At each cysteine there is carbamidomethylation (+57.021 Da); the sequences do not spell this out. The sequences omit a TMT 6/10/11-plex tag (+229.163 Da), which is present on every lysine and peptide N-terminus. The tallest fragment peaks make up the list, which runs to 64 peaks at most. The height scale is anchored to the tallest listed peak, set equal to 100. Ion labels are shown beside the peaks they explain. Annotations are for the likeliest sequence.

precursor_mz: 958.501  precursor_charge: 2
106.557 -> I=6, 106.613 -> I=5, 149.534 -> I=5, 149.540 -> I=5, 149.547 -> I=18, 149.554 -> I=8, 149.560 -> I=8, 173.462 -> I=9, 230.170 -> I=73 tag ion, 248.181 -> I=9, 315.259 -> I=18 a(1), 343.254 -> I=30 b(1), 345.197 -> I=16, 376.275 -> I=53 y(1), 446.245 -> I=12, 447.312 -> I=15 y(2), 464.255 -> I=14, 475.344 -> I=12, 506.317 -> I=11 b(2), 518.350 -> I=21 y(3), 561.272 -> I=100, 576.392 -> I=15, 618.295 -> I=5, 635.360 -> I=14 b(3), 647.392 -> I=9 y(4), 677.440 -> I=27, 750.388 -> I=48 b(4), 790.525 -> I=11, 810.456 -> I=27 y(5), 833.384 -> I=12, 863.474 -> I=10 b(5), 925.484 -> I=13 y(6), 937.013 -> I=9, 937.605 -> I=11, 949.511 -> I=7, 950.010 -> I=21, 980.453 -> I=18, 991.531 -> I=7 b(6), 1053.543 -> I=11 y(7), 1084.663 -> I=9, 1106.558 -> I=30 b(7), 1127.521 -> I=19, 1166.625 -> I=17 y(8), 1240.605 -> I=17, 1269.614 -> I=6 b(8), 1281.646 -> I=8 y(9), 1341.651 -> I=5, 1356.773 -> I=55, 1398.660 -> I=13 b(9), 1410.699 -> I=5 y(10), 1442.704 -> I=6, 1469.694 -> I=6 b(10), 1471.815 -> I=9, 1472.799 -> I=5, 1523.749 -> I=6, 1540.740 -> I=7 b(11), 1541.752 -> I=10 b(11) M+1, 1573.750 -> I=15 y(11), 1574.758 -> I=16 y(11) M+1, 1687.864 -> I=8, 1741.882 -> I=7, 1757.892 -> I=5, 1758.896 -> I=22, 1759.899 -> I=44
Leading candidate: IYEDIQDYEAAK
Conf.: very likely
Mods: only the fixed ones
Theoretical neutral mass: 1914.9981 Da
Bonds covered: 11 of 11
From protein: Dynein axonemal heavy chain 10 (DNAH10, Q8IVF4)
Position in protein: 2745-2756
Species: Homo sapiens
Measured neutral mass: 1914.987 Da

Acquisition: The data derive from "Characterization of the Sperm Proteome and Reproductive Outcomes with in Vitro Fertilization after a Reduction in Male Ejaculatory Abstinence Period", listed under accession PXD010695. Derived from Homo sapiens. Digested with trypsin. MS/MS on Orbitrap Fusion, fragmentation by HCD.